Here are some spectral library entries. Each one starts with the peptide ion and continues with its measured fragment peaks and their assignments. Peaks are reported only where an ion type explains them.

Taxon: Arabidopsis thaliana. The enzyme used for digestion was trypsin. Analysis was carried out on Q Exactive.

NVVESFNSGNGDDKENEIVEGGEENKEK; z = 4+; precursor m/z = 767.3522
501.235	9	y9-H2O++
518.290	4	y4
559.775	10	y10++
647.338	6	y5
833.401	11	y7
875.727	10	y24+++
890.423	73	y8
918.739	8	y25+++
951.761	36	y26+++
1001.450	21	y9-H2O
1019.466	100	y9
1086.992	7	y20-NH3++
1095.495	40	y20++
1118.541	97	y10
1139.016	62	y21++
1196.029	57	y22++
1231.619	41	y11
1313.084	42	y24++
1603.762	14	y14
Confidence: 0.99

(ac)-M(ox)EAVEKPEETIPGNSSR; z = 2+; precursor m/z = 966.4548
390.132	15	b3
489.197	7	b4
600.273	2	y6-NH3
617.301	15	y6
657.838	6	y12++
722.367	1	y13++
730.388	1	y7
771.895	1	y14++
807.411	3	y15++
831.436	3	y8
934.457	42	prec-CH4SO++
957.953	3	prec-NH3++
960.476	3	y9
1089.517	2	y10
1169.539	2	y11-NH3
1186.572	100	y11
1314.660	15	y12
1443.713	19	y13
1542.792	6	y14
Confidence: 0.99